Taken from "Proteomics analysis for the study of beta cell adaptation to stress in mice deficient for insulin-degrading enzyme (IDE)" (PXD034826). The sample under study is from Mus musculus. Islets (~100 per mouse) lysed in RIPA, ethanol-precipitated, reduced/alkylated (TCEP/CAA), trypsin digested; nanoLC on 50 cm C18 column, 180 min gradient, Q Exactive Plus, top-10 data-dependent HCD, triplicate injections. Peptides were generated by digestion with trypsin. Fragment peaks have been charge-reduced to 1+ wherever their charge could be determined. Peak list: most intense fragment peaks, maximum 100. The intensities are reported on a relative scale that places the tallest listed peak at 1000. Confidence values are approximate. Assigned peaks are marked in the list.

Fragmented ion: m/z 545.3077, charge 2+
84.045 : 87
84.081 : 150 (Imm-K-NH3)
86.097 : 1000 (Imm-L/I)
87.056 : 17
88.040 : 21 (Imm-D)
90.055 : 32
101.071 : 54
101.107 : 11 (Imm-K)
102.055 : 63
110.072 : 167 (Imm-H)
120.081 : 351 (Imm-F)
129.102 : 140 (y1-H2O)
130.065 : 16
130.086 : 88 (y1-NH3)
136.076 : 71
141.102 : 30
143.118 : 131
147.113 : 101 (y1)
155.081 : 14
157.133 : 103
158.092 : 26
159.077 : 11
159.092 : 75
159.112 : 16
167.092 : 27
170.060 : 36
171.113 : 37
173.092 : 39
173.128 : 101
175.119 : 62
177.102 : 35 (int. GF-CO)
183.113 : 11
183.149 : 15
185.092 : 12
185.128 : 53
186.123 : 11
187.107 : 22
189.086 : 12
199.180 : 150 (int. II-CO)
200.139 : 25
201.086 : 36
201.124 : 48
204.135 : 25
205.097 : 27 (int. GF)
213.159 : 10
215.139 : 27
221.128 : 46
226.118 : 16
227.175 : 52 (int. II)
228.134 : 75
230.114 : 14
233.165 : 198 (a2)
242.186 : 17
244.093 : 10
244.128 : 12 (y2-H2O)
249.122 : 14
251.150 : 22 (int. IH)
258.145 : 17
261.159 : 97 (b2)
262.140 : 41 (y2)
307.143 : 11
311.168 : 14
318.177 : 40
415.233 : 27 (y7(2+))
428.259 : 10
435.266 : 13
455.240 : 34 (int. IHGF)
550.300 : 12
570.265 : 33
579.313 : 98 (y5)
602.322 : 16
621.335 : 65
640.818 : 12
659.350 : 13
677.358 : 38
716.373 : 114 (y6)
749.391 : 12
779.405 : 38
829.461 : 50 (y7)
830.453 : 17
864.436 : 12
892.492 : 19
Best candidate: FIIHGFIDK [very strong, 98%]
PTMs: none | Chemical formula: C54H80N12O12 | Calculated mass: 1088.6019 Da | Precursor error: -0.9 ppm | Backbone bonds with an ion: 5 of 8 | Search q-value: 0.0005 | Order not fixed by the main ion series: F1-I2, G5-I7